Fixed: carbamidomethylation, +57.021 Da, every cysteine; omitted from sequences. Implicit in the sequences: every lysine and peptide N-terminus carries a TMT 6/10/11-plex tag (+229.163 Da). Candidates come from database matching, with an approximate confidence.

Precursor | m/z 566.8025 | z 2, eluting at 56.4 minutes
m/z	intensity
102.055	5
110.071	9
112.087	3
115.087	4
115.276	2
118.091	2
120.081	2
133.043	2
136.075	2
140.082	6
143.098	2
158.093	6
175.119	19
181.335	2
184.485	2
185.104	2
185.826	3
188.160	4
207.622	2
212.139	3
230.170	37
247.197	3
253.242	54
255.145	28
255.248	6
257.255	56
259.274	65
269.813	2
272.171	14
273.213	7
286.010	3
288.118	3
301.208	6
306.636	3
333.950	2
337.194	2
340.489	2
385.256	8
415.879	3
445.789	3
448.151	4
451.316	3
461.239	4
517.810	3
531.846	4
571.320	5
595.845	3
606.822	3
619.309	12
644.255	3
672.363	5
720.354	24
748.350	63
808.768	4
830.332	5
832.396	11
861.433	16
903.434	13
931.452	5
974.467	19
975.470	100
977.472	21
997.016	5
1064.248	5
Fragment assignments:
ion	m/z
y1	175.119
y2	272.171
y3	385.256
y5	571.320
y6	672.363
y7	832.396
b1	301.208
b2	461.239
b4	619.309
b5	748.350
b6	861.433
y1-NH3	158.093
y2-NH3	255.145
a1	273.213
a5	720.354
internal TGE	288.118
internal CTGE	448.151
immonium E	102.055
immonium R-NH3	112.087
immonium C(cam)	133.043
cleaved tag	230.170
Likeliest peptide: ACTGELPR 0.99
PTMs: only the fixed ones
Chemical formula: C44[13C]4H82N13[15N]O15S
Precursor mass error: -0.4 ppm
Explained intensity: 39%
Cleavages seen: 7 of 7
Source protein: NF-kappa-B inhibitor zeta (MGAL_10B036012, A0A8B6CK78)
Residues: 881-888
Residues the ladder does not order: none

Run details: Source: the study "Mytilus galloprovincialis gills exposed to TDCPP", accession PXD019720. The sample originates from Mytilus galloprovincialis. Gill proteins extracted in urea/thiourea/CHAPS, pooled (4 gills), acetone-precipitated, reduced, alkylated, trypsin-digested, TMT6plex-labelled, high-pH reversed-phase fractionated (8 fractions); nanoLC-MS/MS on an LTQ Orbitrap Elite. Experimental condition: run type: fraction series; material: gills; mixed conditions: control, solvent control (acetone) and TDCPP 10 µg/L at 7 and 28 days; extract: high pH reversed-phase peptide fraction; fraction: fraction 3. The protease used was trypsin. Acquisition was done on LTQ Orbitrap Elite.